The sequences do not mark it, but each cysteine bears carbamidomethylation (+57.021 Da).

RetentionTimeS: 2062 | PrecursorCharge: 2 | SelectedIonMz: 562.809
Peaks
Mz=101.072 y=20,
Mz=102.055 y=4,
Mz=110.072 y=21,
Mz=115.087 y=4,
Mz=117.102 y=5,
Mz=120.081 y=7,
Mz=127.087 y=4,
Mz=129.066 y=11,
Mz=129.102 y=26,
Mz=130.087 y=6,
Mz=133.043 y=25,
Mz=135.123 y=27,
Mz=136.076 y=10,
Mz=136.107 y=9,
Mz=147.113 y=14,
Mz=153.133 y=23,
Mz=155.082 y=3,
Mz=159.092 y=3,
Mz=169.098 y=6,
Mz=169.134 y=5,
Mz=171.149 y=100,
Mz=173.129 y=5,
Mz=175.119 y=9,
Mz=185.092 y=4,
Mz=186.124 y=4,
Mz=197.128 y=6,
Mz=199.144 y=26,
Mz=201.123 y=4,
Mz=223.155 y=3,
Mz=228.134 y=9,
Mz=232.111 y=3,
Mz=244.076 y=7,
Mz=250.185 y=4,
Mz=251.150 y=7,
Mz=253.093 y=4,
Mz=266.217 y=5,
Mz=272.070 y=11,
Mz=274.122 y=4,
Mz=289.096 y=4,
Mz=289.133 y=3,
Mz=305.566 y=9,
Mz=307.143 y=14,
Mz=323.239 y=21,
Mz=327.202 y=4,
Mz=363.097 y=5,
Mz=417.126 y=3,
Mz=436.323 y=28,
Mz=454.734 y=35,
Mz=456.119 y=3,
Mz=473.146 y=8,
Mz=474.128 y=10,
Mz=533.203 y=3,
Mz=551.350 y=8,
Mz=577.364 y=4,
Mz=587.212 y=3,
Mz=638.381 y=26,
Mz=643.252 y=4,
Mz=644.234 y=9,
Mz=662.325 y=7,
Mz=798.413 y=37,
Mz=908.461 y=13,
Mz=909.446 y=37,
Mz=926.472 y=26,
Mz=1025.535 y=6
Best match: VVQCSDLGLK[Label:13C(6)] (confidence 99%)
Explained intensity: 63%
Backbone bonds with an ion: 9 of 9
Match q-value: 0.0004
Measured neutral mass: 1123.603 Da
Residues whose order the peaks leave open: none
Identified fragments: 153.133 [y1], 266.217 [y2], 323.239 [y3], 436.323 [y4], 551.350 [y5], 638.381 [y6], 798.413 [y7], 926.472 [y8], 1025.535 [y9], 199.144 [b2], 327.202 [b3], 135.123 [y1-H2O], 136.107 [y1-NH3], 908.461 [y8-H2O], 909.446 [y8-NH3], 454.734 [y8-H2O^2+], 171.149 [a2], 228.134 [internal VQ], 289.096 [internal QC], 363.097 [internal CSD], 101.072 [imm. Q], 133.043 [imm. C(cam)]

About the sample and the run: Organism of origin: Mus musculus. Male mice were fed a heavy-lysine SILAC diet for 3-week pulses at different ages (weaning to 7 weeks, with or without a 3-week light chase; 12–15 weeks; 42–45 weeks). The study measured new protein incorporation into cartilage, bone, skin and plasma to follow proteome turnover during skeletal growth and ageing. The sample: treatment: pulsed SILAC heavy lysine diet. enzyme=trypsin. MS2 fragmentation method: HCD.